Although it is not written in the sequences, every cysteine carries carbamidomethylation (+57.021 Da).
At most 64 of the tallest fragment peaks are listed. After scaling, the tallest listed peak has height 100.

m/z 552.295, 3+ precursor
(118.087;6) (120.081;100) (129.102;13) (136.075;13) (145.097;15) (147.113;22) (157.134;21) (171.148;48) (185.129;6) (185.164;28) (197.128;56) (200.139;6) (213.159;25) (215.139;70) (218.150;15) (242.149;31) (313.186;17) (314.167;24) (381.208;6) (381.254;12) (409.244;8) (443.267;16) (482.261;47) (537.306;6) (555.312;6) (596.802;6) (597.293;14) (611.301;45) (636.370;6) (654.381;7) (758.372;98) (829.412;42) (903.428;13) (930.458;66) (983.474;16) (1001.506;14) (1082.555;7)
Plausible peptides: {"ELALQVATAFETYAK": "99%"}
Modified residues: none
Formula: C76H119N17O24
Backbone bonds with an ion: 11 of 14
Neutral mass: 1653.863 Da
Residues the ladder does not order: E1-A3, L4-Q5
Labelled peaks: 120.081 = immonium F; 129.102 = y1-18; 136.075 = immonium Y; 147.113 = y1; 157.134 = internal LA-28; 185.129 = internal LA; 200.139 = y2-18; 215.139 = a2; 218.150 = y2; 242.149 = internal LQ; 313.186 = internal ALQ; 314.167 = b3; 381.208 = y3; 409.244 = b4-18; 482.261 = y4; 537.306 = b5-18; 555.312 = b5; 611.301 = y5; 636.370 = b6-18; 654.381 = b6; 758.372 = y6; 829.412 = y7; 930.458 = y8; 983.474 = y9-18; 1082.555 = y10-18

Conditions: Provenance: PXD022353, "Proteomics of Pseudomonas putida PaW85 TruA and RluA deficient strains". The material is from Pseudomonas putida KT2440. Experimental condition: strain: PaW85 (KT2440 isogenic); material: whole cells; genotype: wild type; medium: M9 glucose + casamino acids; time: mid-log phase. Protease for the digest: trypsin. Spectrometer: LTQ Orbitrap XL.